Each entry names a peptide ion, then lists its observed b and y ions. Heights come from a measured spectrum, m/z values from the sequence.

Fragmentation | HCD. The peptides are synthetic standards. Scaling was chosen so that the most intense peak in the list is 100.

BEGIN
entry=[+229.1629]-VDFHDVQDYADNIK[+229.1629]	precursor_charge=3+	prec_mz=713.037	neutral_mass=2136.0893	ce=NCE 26
mz = 376.276 | rel = 47 | ion = y1
mz = 422.214 | rel = 53 | ion = b5++
mz = 444.266 | rel = 13 | ion = b2
mz = 471.748 | rel = 33 | ion = b6++
mz = 489.360 | rel = 13 | ion = y2
mz = 535.777 | rel = 33 | ion = b7++
mz = 593.291 | rel = 100 | ion = b8++
mz = 603.403 | rel = 27 | ion = y3
mz = 674.822 | rel = 47 | ion = b9++
mz = 710.341 | rel = 40 | ion = b10++
mz = 718.430 | rel = 40 | ion = y4
mz = 728.393 | rel = 7 | ion = b4
mz = 767.854 | rel = 33 | ion = b11++
mz = 789.467 | rel = 40 | ion = y5
mz = 824.876 | rel = 20 | ion = b12++
mz = 843.420 | rel = 7 | ion = b5
mz = 847.423 | rel = 7 | ion = y12++
mz = 881.418 | rel = 20 | ion = b13++
mz = 942.488 | rel = 7 | ion = b6
mz = 952.530 | rel = 20 | ion = y6
mz = 1067.557 | rel = 20 | ion = y7
mz = 1195.616 | rel = 13 | ion = y8
END

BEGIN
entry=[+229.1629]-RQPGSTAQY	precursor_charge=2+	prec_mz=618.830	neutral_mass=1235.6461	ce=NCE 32
mz = 182.081 | rel = 8 | ion = y1
mz = 310.140 | rel = 7 | ion = y2
mz = 334.706 | rel = 3 | ion = b4++
mz = 378.222 | rel = 7 | ion = b5++
mz = 381.177 | rel = 2 | ion = y3
mz = 386.271 | rel = 12 | ion = b1
mz = 428.746 | rel = 15 | ion = b6++
mz = 464.264 | rel = 26 | ion = b7++
mz = 528.293 | rel = 100 | ion = b8++
mz = 668.404 | rel = 3 | ion = b4
mz = 723.331 | rel = 15 | ion = y7
mz = 755.436 | rel = 5 | ion = b5
mz = 856.484 | rel = 8 | ion = b6
mz = 927.521 | rel = 29 | ion = b7
mz = 1055.579 | rel = 9 | ion = b8
END

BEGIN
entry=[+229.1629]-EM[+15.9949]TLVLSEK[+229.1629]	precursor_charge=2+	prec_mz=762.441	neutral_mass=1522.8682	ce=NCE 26
mz = 359.213 | rel = 67 | ion = b1
mz = 376.276 | rel = 100 | ion = y1
mz = 505.318 | rel = 33 | ion = y2
mz = 592.350 | rel = 100 | ion = y3
mz = 705.434 | rel = 100 | ion = y4
mz = 720.380 | rel = 33 | ion = b4
mz = 804.503 | rel = 67 | ion = y5
mz = 819.448 | rel = 67 | ion = b5
mz = 917.587 | rel = 67 | ion = y6
mz = 932.532 | rel = 33 | ion = b6
mz = 1018.635 | rel = 33 | ion = y7
mz = 1148.607 | rel = 33 | ion = b8
END

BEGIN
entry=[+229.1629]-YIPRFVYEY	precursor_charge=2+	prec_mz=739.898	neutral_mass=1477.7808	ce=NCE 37
mz = 182.081 | rel = 16 | ion = y1
mz = 311.124 | rel = 8 | ion = y2
mz = 380.239 | rel = 31 | ion = b4++
mz = 393.234 | rel = 67 | ion = b1
mz = 453.774 | rel = 7 | ion = b5++
mz = 474.187 | rel = 5 | ion = y3
mz = 503.308 | rel = 14 | ion = b6++
mz = 506.318 | rel = 100 | ion = b2
mz = 584.839 | rel = 14 | ion = b7++
mz = 603.370 | rel = 4 | ion = b3
mz = 649.361 | rel = 38 | ion = b8++
mz = 759.471 | rel = 3 | ion = b4
mz = 876.425 | rel = 3 | ion = y6
mz = 906.540 | rel = 2 | ion = b5
mz = 973.478 | rel = 49 | ion = y7
mz = 1005.608 | rel = 6 | ion = b6
mz = 1086.562 | rel = 27 | ion = y8
mz = 1168.672 | rel = 3 | ion = b7
END

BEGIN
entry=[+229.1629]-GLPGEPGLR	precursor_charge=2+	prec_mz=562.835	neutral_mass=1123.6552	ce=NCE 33
mz = 175.119 | rel = 25 | ion = y1
mz = 287.192 | rel = 12 | ion = b1
mz = 288.203 | rel = 1 | ion = y2
mz = 400.276 | rel = 44 | ion = b2
mz = 442.277 | rel = 100 | ion = y4
mz = 554.350 | rel = 8 | ion = b4
mz = 628.341 | rel = 2 | ion = y6
mz = 683.393 | rel = 72 | ion = b5
mz = 725.394 | rel = 27 | ion = y7
mz = 837.467 | rel = 6 | ion = b7
mz = 838.478 | rel = 5 | ion = y8
mz = 950.551 | rel = 6 | ion = b8
END

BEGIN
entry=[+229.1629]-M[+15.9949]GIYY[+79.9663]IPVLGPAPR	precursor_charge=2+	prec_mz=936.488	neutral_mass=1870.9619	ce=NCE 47
mz = 175.119 | rel = 64 | ion = y1
mz = 272.172 | rel = 100 | ion = y2
mz = 343.209 | rel = 8 | ion = y3
mz = 377.206 | rel = 21 | ion = b1
mz = 434.227 | rel = 15 | ion = b2
mz = 440.262 | rel = 59 | ion = y4
mz = 497.283 | rel = 98 | ion = y5
mz = 547.311 | rel = 17 | ion = b3
mz = 610.367 | rel = 70 | ion = y6
mz = 709.436 | rel = 11 | ion = y7
mz = 710.374 | rel = 26 | ion = b4
mz = 806.488 | rel = 85 | ion = y8
mz = 919.572 | rel = 16 | ion = y9
mz = 953.404 | rel = 11 | ion = b5
mz = 1066.488 | rel = 4 | ion = b6
mz = 1162.602 | rel = 3 | ion = y10
mz = 1495.771 | rel = 7 | ion = y13
END

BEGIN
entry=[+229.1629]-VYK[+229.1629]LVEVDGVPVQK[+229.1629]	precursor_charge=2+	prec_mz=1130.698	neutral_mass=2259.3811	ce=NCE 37
mz = 329.239 | rel = 14 | ion = b1
mz = 376.276 | rel = 50 | ion = y1
mz = 492.302 | rel = 9 | ion = b2
mz = 504.334 | rel = 31 | ion = y2
mz = 700.456 | rel = 100 | ion = y4
mz = 702.929 | rel = 10 | ion = b8++
mz = 780.974 | rel = 15 | ion = b10++
mz = 799.524 | rel = 6 | ion = y5
mz = 849.560 | rel = 28 | ion = b3
mz = 856.545 | rel = 41 | ion = y6
mz = 962.644 | rel = 22 | ion = b4
mz = 966.582 | rel = 6 | ion = y13++
mz = 971.572 | rel = 9 | ion = y7
mz = 1061.712 | rel = 19 | ion = b5
mz = 1190.755 | rel = 22 | ion = b6
mz = 1289.823 | rel = 9 | ion = b7
mz = 1404.850 | rel = 19 | ion = b8
mz = 1461.872 | rel = 8 | ion = b9
mz = 1560.940 | rel = 8 | ion = b10
END

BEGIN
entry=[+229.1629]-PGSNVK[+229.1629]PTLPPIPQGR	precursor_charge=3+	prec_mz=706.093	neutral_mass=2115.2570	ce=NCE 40
mz = 175.119 | rel = 34 | ion = y1
mz = 232.140 | rel = 8 | ion = y2
mz = 360.199 | rel = 2 | ion = y3
mz = 382.724 | rel = 5 | ion = y7++
mz = 384.244 | rel = 6 | ion = b2
mz = 457.252 | rel = 39 | ion = y4
mz = 471.276 | rel = 9 | ion = b3
mz = 521.326 | rel = 62 | ion = b6++
mz = 569.853 | rel = 4 | ion = b7++
mz = 570.336 | rel = 6 | ion = y5
mz = 585.319 | rel = 25 | ion = b4
mz = 620.377 | rel = 43 | ion = b8++
mz = 667.389 | rel = 27 | ion = y6
mz = 676.919 | rel = 51 | ion = b9++
mz = 684.388 | rel = 20 | ion = b5
mz = 716.945 | rel = 9 | ion = y11++
mz = 725.445 | rel = 7 | ion = b10++
mz = 764.441 | rel = 100 | ion = y7
mz = 766.480 | rel = 6 | ion = y12++
mz = 823.501 | rel = 2 | ion = y13++
mz = 830.514 | rel = 6 | ion = b12++
mz = 867.017 | rel = 2 | ion = y14++
mz = 877.525 | rel = 10 | ion = y8
mz = 895.528 | rel = 3 | ion = y15++
mz = 971.580 | rel = 8 | ion = b15++
mz = 978.573 | rel = 8 | ion = y9
mz = 1041.646 | rel = 8 | ion = b6
mz = 1075.626 | rel = 78 | ion = y10
mz = 1239.746 | rel = 2 | ion = b8
mz = 1352.830 | rel = 3 | ion = b9
mz = 1432.884 | rel = 3 | ion = y11
mz = 1733.027 | rel = 2 | ion = y14
END

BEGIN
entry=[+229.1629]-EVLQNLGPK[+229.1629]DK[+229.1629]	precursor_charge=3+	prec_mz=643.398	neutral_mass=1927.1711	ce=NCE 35
mz = 359.213 | rel = 61 | ion = b1
mz = 376.276 | rel = 100 | ion = y1
mz = 458.281 | rel = 62 | ion = b2
mz = 473.310 | rel = 52 | ion = y4++
mz = 491.303 | rel = 16 | ion = y2
mz = 501.821 | rel = 75 | ion = y5++
mz = 558.363 | rel = 25 | ion = y6++
mz = 571.365 | rel = 48 | ion = b3
mz = 615.385 | rel = 28 | ion = y7++
mz = 679.414 | rel = 14 | ion = y8++
mz = 699.424 | rel = 41 | ion = b4
mz = 719.445 | rel = 9 | ion = b9++
mz = 735.956 | rel = 27 | ion = y9++
mz = 776.959 | rel = 52 | ion = b10++
mz = 785.490 | rel = 34 | ion = y10++
mz = 813.467 | rel = 48 | ion = b5
mz = 926.551 | rel = 14 | ion = b6
mz = 945.613 | rel = 16 | ion = y4
mz = 983.572 | rel = 23 | ion = b7
mz = 1002.635 | rel = 22 | ion = y5
END